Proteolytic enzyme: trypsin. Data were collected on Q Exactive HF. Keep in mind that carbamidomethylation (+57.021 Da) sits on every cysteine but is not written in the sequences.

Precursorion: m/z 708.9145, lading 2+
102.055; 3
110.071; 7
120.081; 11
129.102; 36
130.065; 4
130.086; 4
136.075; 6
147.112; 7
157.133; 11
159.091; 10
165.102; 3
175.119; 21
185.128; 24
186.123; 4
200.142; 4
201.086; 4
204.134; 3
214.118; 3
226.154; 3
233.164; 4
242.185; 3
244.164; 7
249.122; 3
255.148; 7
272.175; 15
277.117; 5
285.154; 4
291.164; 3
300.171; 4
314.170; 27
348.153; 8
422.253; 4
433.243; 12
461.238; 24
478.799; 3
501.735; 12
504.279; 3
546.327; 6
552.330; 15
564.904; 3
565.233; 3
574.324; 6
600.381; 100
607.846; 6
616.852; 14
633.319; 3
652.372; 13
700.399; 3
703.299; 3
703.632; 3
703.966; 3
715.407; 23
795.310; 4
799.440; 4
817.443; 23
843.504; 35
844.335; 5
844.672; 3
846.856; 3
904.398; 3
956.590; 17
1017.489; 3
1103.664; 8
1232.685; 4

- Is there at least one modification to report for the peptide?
  No modification to report.

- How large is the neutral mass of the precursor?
  Computed: 1415.814 Da. Method: (m/z − 1.00728) × 2.

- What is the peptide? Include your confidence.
  LAEFIKDPSIKR
Chance of being right: 99%
Not ruled out: none in contention

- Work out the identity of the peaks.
  102.06 Imm-E, 120.08 Imm-F, 157.13 a2, 175.12 y1, 185.13 b2, 201.09 internal AE, 242.19 internal IK, 249.12 internal EF-CO, 277.12 internal EF, 314.17 b3, 348.15 internal AEF, 422.25 y7 2+, 433.24 a4, 461.24 b4, 478.80 y8 2+, 504.28 internal FIKD, 546.33 a5, 552.33 y9 2+, 574.32 b5, 600.38 y5, 607.85 y10-H2O 2+, 616.85 y10 2+, 652.37 y11 2+, 700.40 p-NH3 2+, 715.41 y6, 799.44 b7-H2O, 817.44 b7, 843.50 y7, 956.59 y8, 1103.66 y9

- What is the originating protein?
  Oligomycin sensitivity conferral protein (100117146, A0A7M6UP33), residues 70 to 81.

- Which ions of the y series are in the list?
  y1, y5, y6, y7, y8, y9, y10 and y11.